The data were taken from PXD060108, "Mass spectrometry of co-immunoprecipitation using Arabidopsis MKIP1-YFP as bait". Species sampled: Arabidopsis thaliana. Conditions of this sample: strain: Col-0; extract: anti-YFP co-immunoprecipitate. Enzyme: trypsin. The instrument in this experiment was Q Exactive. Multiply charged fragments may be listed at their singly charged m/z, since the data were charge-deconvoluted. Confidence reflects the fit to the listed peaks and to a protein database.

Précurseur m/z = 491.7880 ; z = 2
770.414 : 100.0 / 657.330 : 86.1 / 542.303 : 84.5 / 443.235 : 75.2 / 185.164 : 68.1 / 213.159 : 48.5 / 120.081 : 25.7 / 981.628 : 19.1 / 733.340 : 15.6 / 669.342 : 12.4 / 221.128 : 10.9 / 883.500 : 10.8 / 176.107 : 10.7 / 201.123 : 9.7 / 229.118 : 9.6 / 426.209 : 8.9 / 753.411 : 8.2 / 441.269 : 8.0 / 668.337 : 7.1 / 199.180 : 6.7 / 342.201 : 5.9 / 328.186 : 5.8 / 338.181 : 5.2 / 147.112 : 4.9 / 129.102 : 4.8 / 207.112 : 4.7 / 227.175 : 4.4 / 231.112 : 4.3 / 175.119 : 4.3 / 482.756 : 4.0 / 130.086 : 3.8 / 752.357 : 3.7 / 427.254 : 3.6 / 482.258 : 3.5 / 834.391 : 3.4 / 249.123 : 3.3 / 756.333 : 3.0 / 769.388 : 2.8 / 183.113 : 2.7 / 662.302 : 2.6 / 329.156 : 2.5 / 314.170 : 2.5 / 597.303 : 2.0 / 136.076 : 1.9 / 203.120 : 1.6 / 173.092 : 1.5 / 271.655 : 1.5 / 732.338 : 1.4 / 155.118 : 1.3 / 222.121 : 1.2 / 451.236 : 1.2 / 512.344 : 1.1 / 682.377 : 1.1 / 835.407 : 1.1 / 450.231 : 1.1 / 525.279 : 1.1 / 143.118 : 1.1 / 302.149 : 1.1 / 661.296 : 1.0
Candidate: VLIDVPNGR
Confidence: 99%
Modified residues: none; Precursor error: +0.7 ppm; Share of listed intensity explained: 74%; Cleavages seen: 6 of 8; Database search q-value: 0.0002
Fragment ions:
770.414 : 100.0 <y7> / 657.330 : 86.1 <y6> / 542.303 : 84.5 <y5> / 443.235 : 75.2 <y4> / 185.164 : 68.1 <a2> / 213.159 : 48.5 <b2> / 120.081 : 25.7 <?> / 981.628 : 19.1 <?> / 733.340 : 15.6 <?> / 669.342 : 12.4 <?> / 221.128 : 10.9 <?> / 883.500 : 10.8 <y8> / 176.107 : 10.7 <?> / 201.123 : 9.7 <internal-ID-CO> / 229.118 : 9.6 <internal-ID> / 426.209 : 8.9 <y4-NH3> / 753.411 : 8.2 <?> / 441.269 : 8.0 <b4> / 668.337 : 7.1 <?> / 199.180 : 6.7 <internal-LI-CO> / 342.201 : 5.9 <internal-LID> / 328.186 : 5.8 <internal-IDV> / 338.181 : 5.2 <?> / 147.112 : 4.9 <?> / 129.102 : 4.8 <?> / 207.112 : 4.7 <?> / 227.175 : 4.4 <internal-LI> / 231.112 : 4.3 <?> / 175.119 : 4.3 <y1> / 482.756 : 4.0 <?> / 130.086 : 3.8 <?> / 752.357 : 3.7 <?> / 427.254 : 3.6 <?> / 482.258 : 3.5 <?> / 834.391 : 3.4 <?> / 249.123 : 3.3 <?> / 756.333 : 3.0 <?> / 769.388 : 2.8 <?> / 183.113 : 2.7 <?> / 662.302 : 2.6 <?> / 329.156 : 2.5 <y3-NH3> / 314.170 : 2.5 <?> / 597.303 : 2.0 <?> / 136.076 : 1.9 <?> / 203.120 : 1.6 <?> / 173.092 : 1.5 <?> / 271.655 : 1.5 <y5++> / 732.338 : 1.4 <?> / 155.118 : 1.3 <?> / 222.121 : 1.2 <y4++> / 451.236 : 1.2 <?> / 512.344 : 1.1 <?> / 682.377 : 1.1 <?> / 835.407 : 1.1 <?> / 450.231 : 1.1 <?> / 525.279 : 1.1 <y5-NH3> / 143.118 : 1.1 <?> / 302.149 : 1.1 <?> / 661.296 : 1.0 <?>